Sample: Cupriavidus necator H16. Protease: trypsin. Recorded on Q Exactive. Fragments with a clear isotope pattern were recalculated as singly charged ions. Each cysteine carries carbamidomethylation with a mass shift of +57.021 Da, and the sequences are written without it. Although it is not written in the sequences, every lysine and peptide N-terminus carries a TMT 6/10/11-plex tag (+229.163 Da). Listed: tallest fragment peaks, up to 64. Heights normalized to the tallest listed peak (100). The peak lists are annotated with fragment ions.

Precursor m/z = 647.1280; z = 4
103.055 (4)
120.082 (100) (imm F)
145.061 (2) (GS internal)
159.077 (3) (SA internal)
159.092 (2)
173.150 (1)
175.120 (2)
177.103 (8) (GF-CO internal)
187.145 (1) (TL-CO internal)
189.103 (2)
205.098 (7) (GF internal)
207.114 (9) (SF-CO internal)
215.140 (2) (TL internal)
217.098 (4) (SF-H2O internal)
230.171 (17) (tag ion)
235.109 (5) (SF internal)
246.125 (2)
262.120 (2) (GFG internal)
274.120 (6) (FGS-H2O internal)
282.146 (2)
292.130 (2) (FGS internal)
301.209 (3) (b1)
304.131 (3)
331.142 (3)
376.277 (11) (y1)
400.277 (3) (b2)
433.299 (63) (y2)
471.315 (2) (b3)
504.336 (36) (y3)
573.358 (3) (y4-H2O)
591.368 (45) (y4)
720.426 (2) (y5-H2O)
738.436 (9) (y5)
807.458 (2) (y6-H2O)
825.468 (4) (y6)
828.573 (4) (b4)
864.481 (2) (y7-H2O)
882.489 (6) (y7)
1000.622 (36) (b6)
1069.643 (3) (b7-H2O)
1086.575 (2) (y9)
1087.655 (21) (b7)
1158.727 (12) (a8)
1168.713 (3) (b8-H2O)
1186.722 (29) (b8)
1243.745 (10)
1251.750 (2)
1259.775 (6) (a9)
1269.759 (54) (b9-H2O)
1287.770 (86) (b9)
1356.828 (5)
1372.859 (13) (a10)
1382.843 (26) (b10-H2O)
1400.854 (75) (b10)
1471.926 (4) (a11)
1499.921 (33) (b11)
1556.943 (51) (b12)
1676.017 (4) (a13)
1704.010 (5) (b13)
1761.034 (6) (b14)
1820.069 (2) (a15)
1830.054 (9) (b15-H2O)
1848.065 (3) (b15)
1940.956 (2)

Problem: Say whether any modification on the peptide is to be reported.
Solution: No.

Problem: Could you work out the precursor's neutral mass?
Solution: Neutral mass = 4 × (m/z − 1.00728) = 2584.483 Da.

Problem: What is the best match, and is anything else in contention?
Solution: AVAKGDSVTLVGFGSFSAGK (confidence 99%)